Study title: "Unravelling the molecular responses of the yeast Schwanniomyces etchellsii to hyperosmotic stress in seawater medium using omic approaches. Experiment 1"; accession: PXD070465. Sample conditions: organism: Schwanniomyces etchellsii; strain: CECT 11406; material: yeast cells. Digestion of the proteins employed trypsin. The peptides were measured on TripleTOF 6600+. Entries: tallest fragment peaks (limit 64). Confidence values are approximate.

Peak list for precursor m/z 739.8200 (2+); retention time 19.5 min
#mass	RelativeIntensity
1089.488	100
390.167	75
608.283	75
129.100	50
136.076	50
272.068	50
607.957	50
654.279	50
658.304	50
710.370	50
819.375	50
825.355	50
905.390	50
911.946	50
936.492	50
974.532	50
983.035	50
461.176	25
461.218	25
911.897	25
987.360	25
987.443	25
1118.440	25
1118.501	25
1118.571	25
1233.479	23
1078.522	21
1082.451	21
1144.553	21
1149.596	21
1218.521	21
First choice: YPEYTSDFDDVK
Conf.: 90%
Mods: none
Precursor error: +0.4 ppm
Explained intensity: 31%
Backbone bonds with an ion: 5 of 11
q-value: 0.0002
Neutral mass: 1477.625 Da
Order taken from the database: Y1-P2, Y4-T5, S6-D9, V11-K12
Annotation: 136.076 = Y immonium; 390.167 = b3; 654.279 = b5; 825.355 = y7; 1089.488 = y9; 1118.440 = b9; 1218.521 = y10; 1233.479 = b10